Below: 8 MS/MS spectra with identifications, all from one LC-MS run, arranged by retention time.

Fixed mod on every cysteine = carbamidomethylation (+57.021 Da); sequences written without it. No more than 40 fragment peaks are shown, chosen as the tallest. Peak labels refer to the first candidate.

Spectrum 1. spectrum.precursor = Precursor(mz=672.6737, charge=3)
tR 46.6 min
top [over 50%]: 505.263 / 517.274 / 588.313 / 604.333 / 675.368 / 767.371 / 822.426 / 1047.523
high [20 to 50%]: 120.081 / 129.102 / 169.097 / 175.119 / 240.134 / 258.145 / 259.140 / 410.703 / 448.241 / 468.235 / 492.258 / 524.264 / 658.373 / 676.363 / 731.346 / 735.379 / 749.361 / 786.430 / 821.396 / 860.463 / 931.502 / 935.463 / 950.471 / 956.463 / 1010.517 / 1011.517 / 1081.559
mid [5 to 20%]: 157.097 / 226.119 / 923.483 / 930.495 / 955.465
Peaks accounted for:
* 675.368 = y7
* 505.263 = y5
* 604.333 = y6
* 767.371 = b8
* 749.361 = b8-H2O
* 120.081 = immonium F
* 935.463 = b10
* 1011.517 = y10 M+1
* 468.235 = b10++
* 1010.517 = y10
* 169.097 = int PA
* 129.102 = y1-H2O
* 258.145 = y2-H2O
* 492.258 = b5
* 240.134 = int PAA
* 448.241 = y4
* 1081.559 = y11
* 157.097 = a2
* 923.483 = y9
Putative peptide: SPGHLSSTPAASTFAVGTAEK (prob. 0.99)
Another precursor seems to contribute: SKTEVLQPSPGASFAPASSR (3+, m/z 673.01): y1 175.119, y5 517.274, y6 588.313, y7 735.379, y10 950.471, y11 1047.523

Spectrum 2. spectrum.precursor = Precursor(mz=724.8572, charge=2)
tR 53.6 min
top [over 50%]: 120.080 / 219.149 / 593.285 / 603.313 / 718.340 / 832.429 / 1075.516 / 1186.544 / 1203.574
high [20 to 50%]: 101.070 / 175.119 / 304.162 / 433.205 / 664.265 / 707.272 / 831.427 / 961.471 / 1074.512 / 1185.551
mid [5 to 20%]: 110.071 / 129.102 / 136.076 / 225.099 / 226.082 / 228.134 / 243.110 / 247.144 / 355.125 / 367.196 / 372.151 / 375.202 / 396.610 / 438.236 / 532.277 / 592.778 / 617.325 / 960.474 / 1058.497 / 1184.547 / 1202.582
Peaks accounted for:
* 219.149 = a2
* 120.080 = immonium F
* 718.340 = y6
* 603.313 = y5
* 593.285 = y10-NH3++
* 1074.512 = y9
* 831.427 = y7
* 175.119 = y1
* 101.070 = immonium Q
* 304.162 = y2
* 1185.551 = y10-NH3
* 433.205 = y3
* 960.474 = y8
* 1202.582 = y10
* 375.202 = b3
* 247.144 = b2
* 532.277 = y4
* 243.110 = int QN
* 592.778 = y10-H2O++
* 228.134 = int VQ
* 1184.547 = y10-H2O
* 372.151 = int QNE
Putative peptide: FVQNEIDAVEER (prob. 0.99)

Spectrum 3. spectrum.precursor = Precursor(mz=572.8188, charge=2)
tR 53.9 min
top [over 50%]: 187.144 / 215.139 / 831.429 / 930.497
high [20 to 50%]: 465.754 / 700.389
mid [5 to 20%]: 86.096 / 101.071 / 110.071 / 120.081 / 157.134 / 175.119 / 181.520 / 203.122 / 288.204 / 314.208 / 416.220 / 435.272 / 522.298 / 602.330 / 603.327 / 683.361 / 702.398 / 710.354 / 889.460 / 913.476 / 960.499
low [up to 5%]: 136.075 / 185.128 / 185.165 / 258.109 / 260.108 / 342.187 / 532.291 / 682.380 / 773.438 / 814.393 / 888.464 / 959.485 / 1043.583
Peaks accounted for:
* 930.497 = y7
* 831.429 = y6
* 187.144 = a2
* 215.139 = b2
* 700.389 = y5
* 465.754 = y7++
* 416.220 = y6++
* 288.204 = y2
* 314.208 = b3
* 175.119 = y1
* 86.096 = immonium L/I
* 435.272 = y3
* 522.298 = y8++
* 683.361 = y5-NH3
* 110.071 = immonium H
* 913.476 = y7-NH3
* 101.071 = immonium Q
* 120.081 = immonium F
* 342.187 = y5-NH3++
* 260.108 = int MQ
* 1043.583 = y8
Putative peptide: TLVMQHFLR (prob. 0.99)

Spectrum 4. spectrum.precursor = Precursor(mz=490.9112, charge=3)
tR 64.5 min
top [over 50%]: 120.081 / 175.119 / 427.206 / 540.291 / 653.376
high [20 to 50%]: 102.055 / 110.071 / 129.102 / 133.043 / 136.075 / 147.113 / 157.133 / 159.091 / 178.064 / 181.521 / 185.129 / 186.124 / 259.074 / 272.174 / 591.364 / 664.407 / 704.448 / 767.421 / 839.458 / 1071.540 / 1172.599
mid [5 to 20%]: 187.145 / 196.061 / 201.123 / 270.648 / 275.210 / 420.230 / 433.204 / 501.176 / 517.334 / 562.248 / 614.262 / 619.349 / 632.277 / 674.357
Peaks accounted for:
* 540.291 = y4
* 653.376 = y5
* 175.119 = y1
* 427.206 = y3
* 159.091 = immonium W
* 839.458 = y6
* 110.071 = immonium H
* 102.055 = immonium E
* 133.043 = a1
* 420.230 = y6++
* 614.262 = b5-H2O
* 501.176 = b4-H2O
* 632.277 = b5
* 270.648 = y4++
Putative peptide: CQETLWILHDR (prob. 0.99)

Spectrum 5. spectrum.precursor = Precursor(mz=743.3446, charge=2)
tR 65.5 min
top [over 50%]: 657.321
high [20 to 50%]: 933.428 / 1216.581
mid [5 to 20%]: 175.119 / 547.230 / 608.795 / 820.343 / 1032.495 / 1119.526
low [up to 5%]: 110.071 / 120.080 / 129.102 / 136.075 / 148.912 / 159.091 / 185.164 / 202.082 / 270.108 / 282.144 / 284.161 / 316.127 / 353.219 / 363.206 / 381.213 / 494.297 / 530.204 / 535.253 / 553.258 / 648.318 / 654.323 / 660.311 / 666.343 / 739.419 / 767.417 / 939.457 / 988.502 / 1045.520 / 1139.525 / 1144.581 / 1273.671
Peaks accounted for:
* 657.321 = y11++
* 1216.581 = y10
* 933.428 = y7
* 547.230 = y4
* 820.343 = y6
* 1119.526 = y9
* 608.795 = y10++
* 1032.495 = y8
* 175.119 = y1
* 660.311 = y5
* 666.343 = b7
* 282.144 = int PPS
* 939.457 = b9
* 648.318 = y11-H2O++
* 381.213 = int PPSV
* 494.297 = int PPSVL
* 530.204 = y4-NH3
* 553.258 = b6
* 535.253 = b6-H2O
* 270.108 = b3
* 284.161 = int PSV
* 654.323 = int PPSVLC
Putative peptide: GDPPSVLCIPCDR (prob. 0.99)

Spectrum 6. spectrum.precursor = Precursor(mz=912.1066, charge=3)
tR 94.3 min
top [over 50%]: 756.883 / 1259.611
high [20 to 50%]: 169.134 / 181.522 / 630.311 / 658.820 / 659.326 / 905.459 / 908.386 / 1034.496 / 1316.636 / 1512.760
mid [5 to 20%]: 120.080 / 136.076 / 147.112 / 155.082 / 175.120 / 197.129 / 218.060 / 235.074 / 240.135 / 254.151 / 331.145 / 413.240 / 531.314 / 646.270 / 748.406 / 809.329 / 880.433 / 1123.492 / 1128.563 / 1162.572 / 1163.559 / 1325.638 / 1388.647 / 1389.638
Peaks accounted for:
* 756.883 = y16++
* 1259.611 = y13
* 1512.760 = y16
* 905.459 = y9
* 1316.636 = y14
* 630.311 = y13++
* 659.326 = y14++ M+1
* 658.820 = y14++
* 1034.496 = y10
* 169.134 = int VP-CO
* 908.386 = b7
* 1162.572 = y12
* 197.129 = int VP
* 646.270 = b5
* 254.151 = int PVG
* 218.060 = b2
* 809.329 = b6
* 1123.492 = b9
* 331.145 = b3
* 531.314 = y5
* 136.076 = immonium Y
* 147.112 = y1
* 155.082 = int GP
Putative peptide: GCLWEYVQSVPVGPGAEGTSEALAEK (prob. 0.99)

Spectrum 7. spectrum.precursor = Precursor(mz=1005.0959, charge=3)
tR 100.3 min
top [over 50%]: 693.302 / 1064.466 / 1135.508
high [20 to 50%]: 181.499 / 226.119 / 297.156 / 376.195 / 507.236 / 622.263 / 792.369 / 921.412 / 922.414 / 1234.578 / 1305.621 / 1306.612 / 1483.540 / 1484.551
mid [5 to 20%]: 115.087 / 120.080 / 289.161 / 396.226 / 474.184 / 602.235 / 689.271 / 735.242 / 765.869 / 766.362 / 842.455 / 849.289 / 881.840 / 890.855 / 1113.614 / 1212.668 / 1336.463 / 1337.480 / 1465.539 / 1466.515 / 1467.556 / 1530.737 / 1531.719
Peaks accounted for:
* 693.302 = y7
* 792.369 = y8
* 226.119 = int PQ
* 622.263 = y6
* 507.236 = y5
* 922.414 = y9 M+1
* 921.412 = y9
* 1484.551 = b15 M+1
* 1483.540 = b15
* 1305.621 = y13
* 376.195 = y4
* 289.161 = y3
* 1466.515 = b15-NH3
* 120.080 = immonium F
* 1465.539 = b15-H2O
* 474.184 = b5
* 602.235 = b6
* 1336.463 = b14
* 1530.737 = y15
* 765.869 = y15++
* 689.271 = b7
Putative peptide: GDTEAQSGTGDDSDFPQGVVEEVADMSGGR (prob. 0.90)

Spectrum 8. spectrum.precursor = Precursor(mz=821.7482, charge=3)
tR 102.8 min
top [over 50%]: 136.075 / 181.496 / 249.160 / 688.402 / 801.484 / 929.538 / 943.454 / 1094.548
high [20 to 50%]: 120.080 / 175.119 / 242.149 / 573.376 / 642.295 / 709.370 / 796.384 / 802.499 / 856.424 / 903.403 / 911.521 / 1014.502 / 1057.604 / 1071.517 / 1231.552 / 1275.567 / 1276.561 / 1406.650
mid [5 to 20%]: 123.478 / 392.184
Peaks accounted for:
* 688.402 = y6
* 801.484 = y7
* 249.160 = a2
* 929.538 = y8
* 136.075 = immonium Y
* 1057.604 = y9
* 1276.561 = b11-H2O M+1
* 573.376 = y5
* 1275.567 = b11-H2O
* 120.080 = immonium F
* 175.119 = y1
* 1406.650 = b12
* 242.149 = int LQ
* 392.184 = b3
Putative peptide: YLDACDHGLFTLQQIDSVIVR (prob. 0.90)

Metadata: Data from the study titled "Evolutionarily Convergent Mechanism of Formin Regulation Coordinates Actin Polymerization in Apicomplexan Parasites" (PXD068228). Derived from Toxoplasma gondii ME49. Sample details: strain: ME49; extract: in-gel tryptic digest. The protease here was trypsin. Analysis was carried out on Orbitrap Eclipse.